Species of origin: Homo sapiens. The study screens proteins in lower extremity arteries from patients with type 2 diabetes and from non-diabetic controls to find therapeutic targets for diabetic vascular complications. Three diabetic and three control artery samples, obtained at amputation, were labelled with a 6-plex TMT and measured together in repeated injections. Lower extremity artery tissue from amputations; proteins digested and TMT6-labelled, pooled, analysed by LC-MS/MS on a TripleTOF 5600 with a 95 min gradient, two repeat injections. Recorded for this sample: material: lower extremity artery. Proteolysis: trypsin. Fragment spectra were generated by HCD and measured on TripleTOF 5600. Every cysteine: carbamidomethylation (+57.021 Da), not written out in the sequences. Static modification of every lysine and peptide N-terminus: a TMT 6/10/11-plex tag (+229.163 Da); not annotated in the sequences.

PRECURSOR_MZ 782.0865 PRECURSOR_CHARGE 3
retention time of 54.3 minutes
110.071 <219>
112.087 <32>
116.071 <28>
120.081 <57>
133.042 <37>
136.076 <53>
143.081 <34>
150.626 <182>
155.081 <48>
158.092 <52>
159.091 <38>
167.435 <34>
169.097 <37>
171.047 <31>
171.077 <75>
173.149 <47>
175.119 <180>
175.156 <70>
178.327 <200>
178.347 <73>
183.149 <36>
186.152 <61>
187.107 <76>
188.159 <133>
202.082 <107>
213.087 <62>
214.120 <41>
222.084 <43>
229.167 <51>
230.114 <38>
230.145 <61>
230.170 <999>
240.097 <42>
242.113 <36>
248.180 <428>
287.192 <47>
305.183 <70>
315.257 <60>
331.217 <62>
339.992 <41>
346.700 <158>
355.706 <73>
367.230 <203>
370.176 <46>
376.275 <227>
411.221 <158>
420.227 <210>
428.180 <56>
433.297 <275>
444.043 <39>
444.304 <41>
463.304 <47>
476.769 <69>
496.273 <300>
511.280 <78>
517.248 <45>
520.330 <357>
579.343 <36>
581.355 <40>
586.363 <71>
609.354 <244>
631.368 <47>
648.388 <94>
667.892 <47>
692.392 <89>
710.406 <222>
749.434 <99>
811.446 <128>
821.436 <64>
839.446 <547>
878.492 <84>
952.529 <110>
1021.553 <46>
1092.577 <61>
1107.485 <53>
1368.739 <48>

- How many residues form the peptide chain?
  17 amino acid residues.

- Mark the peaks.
  y1 +K at 376.275, y2 +G at 433.297, y3 +S at 520.330, y4 +Q at 648.388, y5 +T at 749.434, y8 +DVE at 1092.577, b1 +H at 367.230, b2 +E at 496.273, b3 +L at 609.354, b3++ at 305.183, b4 +T at 710.406, b4++ at 355.706, b5 +E at 839.446, b5++ at 420.227, b6 +I at 952.529, b6++ at 476.769, y4-NH3 at 631.368, b4-H2O at 692.392, b4-H2O++ at 346.700, b5-H2O at 821.436, b5-H2O++ at 411.221, b7-H2O at 1021.553, b7-H2O++ at 511.280, a3 at 581.355, a5 at 811.446, int(SN) at 202.082, int(NV) at 214.120, int(TQ) at 230.114, immonium H at 110.071, intact tag at 230.170

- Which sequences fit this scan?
  HELTEISNVDVETQSGK
Est. probability: 99%

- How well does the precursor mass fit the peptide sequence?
  Theoretical m/z 782.0847; mass error +2.3 ppm.

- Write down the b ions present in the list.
  b1, b2, b3, b4, b5 and b6.

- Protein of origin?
  Neuroblast differentiation-associated protein AHNAK (AHNAK, Q09666), residues 187 to 203.